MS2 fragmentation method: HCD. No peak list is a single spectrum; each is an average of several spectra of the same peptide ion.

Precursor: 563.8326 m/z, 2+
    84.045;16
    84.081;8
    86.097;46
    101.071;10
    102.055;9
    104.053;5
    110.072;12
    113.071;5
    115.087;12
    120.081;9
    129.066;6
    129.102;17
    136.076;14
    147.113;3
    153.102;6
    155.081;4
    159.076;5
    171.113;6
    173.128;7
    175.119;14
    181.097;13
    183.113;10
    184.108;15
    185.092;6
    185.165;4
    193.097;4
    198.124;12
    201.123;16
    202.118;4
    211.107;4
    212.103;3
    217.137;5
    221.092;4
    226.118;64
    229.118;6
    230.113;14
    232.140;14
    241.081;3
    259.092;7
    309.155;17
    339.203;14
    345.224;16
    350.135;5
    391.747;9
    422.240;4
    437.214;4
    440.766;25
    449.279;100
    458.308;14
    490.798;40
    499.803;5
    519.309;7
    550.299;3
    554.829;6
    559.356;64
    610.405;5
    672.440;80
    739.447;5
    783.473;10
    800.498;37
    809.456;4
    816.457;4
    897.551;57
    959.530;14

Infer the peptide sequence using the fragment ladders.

Precursor: m/z 563.8326; charge: 2+; neutral mass: 1125.651 Da.

y ladder (C-terminus first), start = water + proton (19.018):
y1 175.119: +156.101 = R
y2 232.140: +57.021 = G
y3 345.224: +113.084 = L/I
y4 458.308: +113.084 = L/I
y5 559.356: +101.048 = T
y6 672.440: +113.084 = L/I
y7 800.498: +128.058 = Q
y8 897.551: +97.053 = P
From the last y ion to the whole peptide (MH+): 229.11 = possibly Q + T

From a start of one proton (1.007), the b ions read from the N-terminal end:
b? 129.066: +128.059 = possibly Q, or A + G
b? 230.113: +101.047 = T

These singly charged ions give only part of the sequence: <gap 128.059>TPQLTLLGR. Each L may be isoleucine.

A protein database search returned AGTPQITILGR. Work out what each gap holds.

128.059 Da is AG, whose residues add up to 128.059.
Its calculated mass is 1125.651 Da, and the precursor gives 1125.651.

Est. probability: 0.99
Peak annotations: 84.05 [imm Q-NH3]; 86.10 [imm L/I]; 101.07 [a2]; 129.07 [b2]; 159.08 [int GT]; 171.11 [int LG]; 175.12 [y1]; 198.12 [int PQ-CO]; 202.12 [a3]; 212.10 [b3-H2O]; 226.12 [int PQ]; 230.11 [b3]; 232.14 [y2]; 309.16 [b4-H2O]; 339.20 [int PQI]; 345.22 [y3]; 391.75 [y7-H2O^2]; 437.21 [b5-H2O]; 440.77 [y8-NH3^2]; 449.28 [y8^2]; 458.31 [y4]; 490.80 [y9-H2O^2]; 499.80 [y9^2]; 519.31 [y10-H2O^2]; 550.30 [b6-H2O]; 554.83 [prec-H2O^2]; 559.36 [y5]; 672.44 [y6]; 783.47 [y7-NH3]; 800.50 [y7]; 897.55 [y8]